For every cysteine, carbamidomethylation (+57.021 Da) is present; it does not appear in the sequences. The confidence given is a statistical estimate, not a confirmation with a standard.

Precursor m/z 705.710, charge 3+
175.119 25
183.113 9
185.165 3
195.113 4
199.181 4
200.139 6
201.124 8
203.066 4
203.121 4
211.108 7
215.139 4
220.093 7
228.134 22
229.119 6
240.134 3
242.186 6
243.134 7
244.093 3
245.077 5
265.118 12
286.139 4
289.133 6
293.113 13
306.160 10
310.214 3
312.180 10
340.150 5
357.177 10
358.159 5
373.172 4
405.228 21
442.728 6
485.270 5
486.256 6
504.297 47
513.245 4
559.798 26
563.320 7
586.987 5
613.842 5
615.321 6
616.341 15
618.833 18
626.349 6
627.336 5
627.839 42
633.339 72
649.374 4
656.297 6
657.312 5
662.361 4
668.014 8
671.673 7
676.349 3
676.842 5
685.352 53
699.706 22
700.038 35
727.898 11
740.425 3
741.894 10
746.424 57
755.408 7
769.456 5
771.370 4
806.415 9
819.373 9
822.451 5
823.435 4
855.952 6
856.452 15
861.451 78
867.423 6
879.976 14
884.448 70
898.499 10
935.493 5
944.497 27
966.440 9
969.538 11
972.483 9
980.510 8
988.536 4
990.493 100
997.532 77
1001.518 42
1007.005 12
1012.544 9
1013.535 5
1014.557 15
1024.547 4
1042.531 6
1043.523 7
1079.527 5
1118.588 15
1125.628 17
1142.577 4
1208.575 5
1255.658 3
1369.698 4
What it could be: {"LNELREELKEDLEVVMR": "99%"}
Theoretical neutral mass: 2114.1042 Da
Explained intensity: 81%
Bond coverage: 15 of 16
Protein match: Phospho-2-dehydro-3-deoxyheptonate aldolase (aroG, A0A6L9JM44)
Protein positions: 76-92
Organism: Photorhabdus laumondii
Neutral mass: 2114.108 Da
Residues whose order the peaks leave open: R5-E6
Fragment assignments: 990.493 is y8, 861.451 is y7, 997.532 is b8, 633.339 is y5, 884.448 is b7, 746.424 is y6, 685.352 is b11²⁺, 504.297 is y4, 1001.518 is y16²⁺, 627.839 is b10²⁺, 700.038 is precursor-NH3³⁺, 944.497 is y15²⁺, 559.798 is y9²⁺, 175.119 is y1, 699.706 is precursor-H2O³⁺, 228.134 is b2, 405.228 is y3, 618.833 is b10-H2O²⁺, 1125.628 is b9, 616.341 is y10²⁺, 856.452 is a7, 1118.588 is y9, 879.976 is y14²⁺, 969.538 is a8, 306.160 is y2, 741.894 is b12²⁺, 357.177 is b3, 972.483 is y8-H2O, 806.415 is b13²⁺, 668.014 is y16³⁺, 980.510 is b8-NH3, 201.124 is int DL-CO, 755.408 is b6, 211.108 is b2-NH3, 243.134 is int EL, 563.320 is b9²⁺, 486.256 is int LKED, 242.186 is int LK, 289.133 is y2-NH3, 855.952 is b14²⁺, 867.423 is b7-NH3, 229.119 is int DL, 200.139 is a2, 442.728 is b7²⁺, 935.493 is y15-H2O²⁺, 245.077 is int ED, 340.150 is b3-NH3, 676.842 is b11-NH3²⁺, 586.987 is y14³⁺, 358.159 is int EDL, 215.139 is int EL-CO, 823.435 is y13²⁺, 373.172 is int KED, 1369.698 is b11, 676.349 is b11-H2O²⁺, 244.093 is int NE
Likely also present: YELSGDELELFYSAADHR, 3+, precursor 705.66. Ions: 293.113 is b2, 312.180 is y2, 819.373 is y7, 966.440 is y8, 1079.527 is y9, 1208.575 is y10

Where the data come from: Sample source (organism): Photorhabdus laumondii. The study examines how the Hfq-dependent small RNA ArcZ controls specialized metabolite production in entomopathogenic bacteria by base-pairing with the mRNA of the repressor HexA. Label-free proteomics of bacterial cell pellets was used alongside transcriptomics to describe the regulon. Digestion was done with trypsin. Recorded on Q Exactive.